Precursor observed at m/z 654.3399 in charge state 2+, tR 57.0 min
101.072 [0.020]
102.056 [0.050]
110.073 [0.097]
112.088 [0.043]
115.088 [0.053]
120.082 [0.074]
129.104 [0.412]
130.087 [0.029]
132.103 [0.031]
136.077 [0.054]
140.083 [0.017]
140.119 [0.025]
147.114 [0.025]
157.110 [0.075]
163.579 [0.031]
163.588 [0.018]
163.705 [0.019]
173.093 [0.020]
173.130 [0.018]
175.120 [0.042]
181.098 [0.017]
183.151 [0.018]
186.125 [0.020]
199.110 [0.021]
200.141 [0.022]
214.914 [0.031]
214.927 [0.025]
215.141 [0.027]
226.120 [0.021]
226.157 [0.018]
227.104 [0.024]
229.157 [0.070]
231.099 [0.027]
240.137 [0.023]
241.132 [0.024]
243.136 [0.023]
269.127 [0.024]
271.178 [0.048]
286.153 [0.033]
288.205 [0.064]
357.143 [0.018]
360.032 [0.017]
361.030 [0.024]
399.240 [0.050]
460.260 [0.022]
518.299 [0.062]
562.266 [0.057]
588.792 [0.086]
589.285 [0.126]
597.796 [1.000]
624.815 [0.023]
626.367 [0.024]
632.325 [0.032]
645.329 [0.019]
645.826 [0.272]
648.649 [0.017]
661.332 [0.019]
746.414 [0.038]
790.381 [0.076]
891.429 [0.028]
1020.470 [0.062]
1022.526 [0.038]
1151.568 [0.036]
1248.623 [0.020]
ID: REFEVETERL (confidence 99%)
Modified residues: none; Molecular formula: C56H90N16O20; Calculated monoisotopic mass: 1306.6517 Da; Error: +10.3 ppm; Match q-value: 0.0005; Source protein: Colorectal mutant cancer protein (MCC, P23508); Residues: 394-403; Organism: Homo sapiens; Measured neutral mass: 1306.665 Da; Stretches of unproven order: F3-E4
Fragment matches: {"prec-NH3^2": 645.826, "b(9)^2 M+1": 589.285, "b(9)^2": 588.792, "b(6)": 790.381, "immonium F": 120.082, "y(2)": 288.205, "y(4)": 518.299, "b(8)": 1020.470, "b(4)": 562.266, "y(3)-H2O": 399.240, "immonium E": 102.056, "y(2)-NH3": 271.178, "immonium R-NH3": 112.088, "y(8)": 1022.526, "y(6)": 746.414, "y(9)": 1151.568, "b(2)": 286.153, "y(1)": 132.103, "b(7)": 891.429, "b(2)-NH3": 269.127, "prec-H2O^2": 645.329, "b(5)": 661.332}

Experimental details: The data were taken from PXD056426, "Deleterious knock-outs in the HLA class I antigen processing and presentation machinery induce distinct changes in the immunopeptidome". Sample source (organism): Homo sapiens. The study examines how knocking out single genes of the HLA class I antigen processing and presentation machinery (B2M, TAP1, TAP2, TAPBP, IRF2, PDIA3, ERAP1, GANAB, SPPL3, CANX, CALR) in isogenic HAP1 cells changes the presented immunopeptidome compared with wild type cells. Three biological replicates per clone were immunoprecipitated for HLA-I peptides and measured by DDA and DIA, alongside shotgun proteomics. Conditions of this sample: strain: HAP1; material: cultured cells; extract: HLA class I immunopeptides (W6/32 immunoprecipitation). The peptides were analyzed without enzymatic digestion. Note that the data were acquired on Q Exactive HF with HCD fragmentation.